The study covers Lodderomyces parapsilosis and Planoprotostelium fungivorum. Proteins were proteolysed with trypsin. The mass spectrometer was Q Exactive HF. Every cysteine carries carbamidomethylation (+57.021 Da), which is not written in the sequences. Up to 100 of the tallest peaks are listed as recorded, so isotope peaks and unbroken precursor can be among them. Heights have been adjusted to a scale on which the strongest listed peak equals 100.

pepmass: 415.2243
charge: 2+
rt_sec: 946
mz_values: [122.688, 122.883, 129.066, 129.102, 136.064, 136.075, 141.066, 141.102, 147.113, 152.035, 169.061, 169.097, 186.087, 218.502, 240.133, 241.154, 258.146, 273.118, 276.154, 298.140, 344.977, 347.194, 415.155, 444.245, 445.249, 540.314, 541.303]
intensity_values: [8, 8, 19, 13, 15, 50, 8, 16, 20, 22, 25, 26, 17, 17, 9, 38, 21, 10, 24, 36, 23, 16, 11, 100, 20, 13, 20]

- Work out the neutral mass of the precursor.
  Mass (neutral) 828.434 Da, computed as (m/z − 1.00728) × 2.

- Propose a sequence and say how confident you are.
  GQSIPAEK, probability 0.99

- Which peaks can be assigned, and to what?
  {"129.10": "y1-H2O", "141.10": "int(PA-CO)", "147.11": "y1", "169.06": "b2-NH3", "169.10": "int(PA)", "186.09": "b2", "258.15": "y2-H2O", "273.12": "b3", "276.15": "y2", "298.14": "int(PAE)", "347.19": "y3", "444.25": "y4", "445.25": "y4 13C"}

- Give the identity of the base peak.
  m/z 444.245, ion y4, the last 4 residues (PAEK), charge 1+.

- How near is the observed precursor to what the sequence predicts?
  Using the theoretical m/z of 415.2243, one obtains an error of -0.1 ppm.

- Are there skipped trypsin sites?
  Count: 0.